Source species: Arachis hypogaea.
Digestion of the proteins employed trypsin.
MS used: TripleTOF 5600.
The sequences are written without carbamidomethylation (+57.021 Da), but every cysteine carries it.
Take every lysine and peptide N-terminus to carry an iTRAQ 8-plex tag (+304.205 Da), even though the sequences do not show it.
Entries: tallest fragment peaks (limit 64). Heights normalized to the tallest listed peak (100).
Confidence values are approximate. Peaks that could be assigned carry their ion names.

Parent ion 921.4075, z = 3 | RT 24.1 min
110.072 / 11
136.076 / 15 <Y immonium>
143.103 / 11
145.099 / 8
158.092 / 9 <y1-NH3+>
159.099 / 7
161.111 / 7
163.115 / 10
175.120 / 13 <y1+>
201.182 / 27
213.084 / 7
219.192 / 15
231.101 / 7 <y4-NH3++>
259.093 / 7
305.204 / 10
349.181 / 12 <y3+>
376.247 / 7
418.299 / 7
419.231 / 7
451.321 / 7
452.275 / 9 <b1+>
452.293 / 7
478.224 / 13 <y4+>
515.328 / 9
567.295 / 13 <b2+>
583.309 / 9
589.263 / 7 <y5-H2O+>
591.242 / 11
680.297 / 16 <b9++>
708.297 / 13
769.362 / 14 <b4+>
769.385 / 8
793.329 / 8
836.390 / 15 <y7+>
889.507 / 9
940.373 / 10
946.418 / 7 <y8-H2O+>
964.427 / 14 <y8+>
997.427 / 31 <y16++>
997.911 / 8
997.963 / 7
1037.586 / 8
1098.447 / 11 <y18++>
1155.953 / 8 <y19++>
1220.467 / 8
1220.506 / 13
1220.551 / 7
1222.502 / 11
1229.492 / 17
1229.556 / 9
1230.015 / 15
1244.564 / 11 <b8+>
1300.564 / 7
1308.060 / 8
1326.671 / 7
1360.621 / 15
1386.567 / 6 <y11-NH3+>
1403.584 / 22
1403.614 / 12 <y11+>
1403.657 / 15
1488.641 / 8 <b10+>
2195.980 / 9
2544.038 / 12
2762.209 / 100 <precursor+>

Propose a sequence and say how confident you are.
1. FDSDGRFDDEYFQQTEESSR	secure

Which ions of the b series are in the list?
b1, b2, b4, b8, b9 and b10.